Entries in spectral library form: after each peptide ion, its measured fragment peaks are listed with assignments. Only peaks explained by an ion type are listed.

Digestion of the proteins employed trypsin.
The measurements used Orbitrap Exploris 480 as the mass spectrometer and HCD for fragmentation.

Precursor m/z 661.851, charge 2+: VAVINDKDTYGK
171.113  100% b2
940.431  70% y8
270.180  58% b3
1053.524  56% y9
143.118  51% a2
129.102  33% y1-H2O
612.314  32% y11^2+
136.075  28% imm(Y)
576.796  27% y10^2+
527.262  26% y9^2+
826.394  24% y7
204.134  23% y2
185.165  20% internal VI-CO
147.113  19% y1
468.241  18% y4
1152.595  18% y10
711.368  17% y6
809.377  15% y7-NH3
583.274  14% y5
470.724  14% y8^2+
367.196  10% y3
923.413  10% y8-NH3
213.161  10% internal VI
1223.625  9% y11
Assignment confidence: 99%

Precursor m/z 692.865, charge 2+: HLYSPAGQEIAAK
251.150  100% b2
223.155  87% a2
110.071  75% imm(H)
1134.576  69% y11
884.484  39% y9
971.515  28% y10
396.203  23% b3-H2O
414.215  21% b3
147.112  19% y1
129.102  18% y1-H2O
983.465  18% b9
1247.663  17% y12
289.188  13% y3
218.151  12% y2
683.858  11% precursor-H2O^2+
136.076  11% imm(Y)
501.248  11% b4
483.227  10% b4-H2O
492.232  10% b9^2+
669.340  8% b6
402.269  7% y4
130.086  7% y1-NH3
315.128  6% internal GQE
854.427  5% b8
1238.610  5% b12
1167.561  5% b11
Assignment confidence: 99%

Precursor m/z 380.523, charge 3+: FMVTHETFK
120.080  100% imm(F)
147.112  24% y1
129.102  23% y1-H2O
130.086  14% y1-NH3
762.378  13% y6
251.122  13% a2
110.071  10% imm(H)
431.226  9% y7^2+
331.168  7% y5^2+
661.330  7% y5
395.226  3% y3
524.273  3% y4
368.155  3% internal THE
496.751  3% y8^2+
861.441  3% y7
Assignment confidence: 99%

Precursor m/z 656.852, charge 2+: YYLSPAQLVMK
136.075  100% imm(Y)
299.138  76% a2
786.451  32% y7
327.133  31% b2
873.482  28% y8
986.568  27% y9
147.113  20% y1
129.102  20% y1-H2O
297.155  12% internal PAQ
410.238  9% internal PAQL
509.308  8% internal PAQLV
130.086  8% y1-NH3
393.730  7% y7^2+
490.309  5% y4
618.367  5% y5
278.155  4% y2
440.220  4% b3
640.350  3% internal PAQLVM
Assignment confidence: 99%

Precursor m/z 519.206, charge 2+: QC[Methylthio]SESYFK
136.075  100% imm(Y)
129.102  53% y1-H2O
147.112  18% y1
120.080  13% imm(F)
130.086  11% y1-NH3
277.153  9% y2-NH3
294.180  8% y2
544.273  8% y4
760.353  7% y6
510.198  6% precursor-H2O^2+
909.342  3% y7
673.318  2% y5
457.243  2% y3
726.218  2% b6-H2O
655.312  2% y5-H2O
563.158  2% b5-H2O
260.053  1% b2-H2O
476.124  1% b4-H2O
304.114  1% internal SES
286.103  1% internal SES-H2O
440.214  1% y3-NH3
250.068  1% a2
742.339  1% y6-H2O
Assignment confidence: 99%

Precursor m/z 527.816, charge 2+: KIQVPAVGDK
129.102  100% y1-H2O
586.319  45% y6
813.446  20% y8
147.112  14% y1
685.384  13% y7
926.527  13% y9
796.415  12% y8-NH3
319.161  9% y3
418.231  8% y4
242.187  7% b2
130.086  7% y1-NH3
440.217  6% internal PAVGD
469.311  5% b4
228.135  5% internal AVG
519.301  4% precursor-NH3^2+
795.443  4% y8-H2O
262.142  4% y2
268.167  4% internal VPA
637.404  4% b6
489.264  3% y5
224.176  3% b2-H2O
341.219  3% internal IQV
214.190  3% a2
353.219  3% b3-NH3
452.283  2% b4-NH3
568.307  2% y6-H2O
225.160  2% b2-NH3
370.247  2% b3
441.318  2% a4
352.235  2% b3-H2O
908.505  2% b9
736.482  2% b7
396.223  1% internal QVPA
Assignment confidence: 99%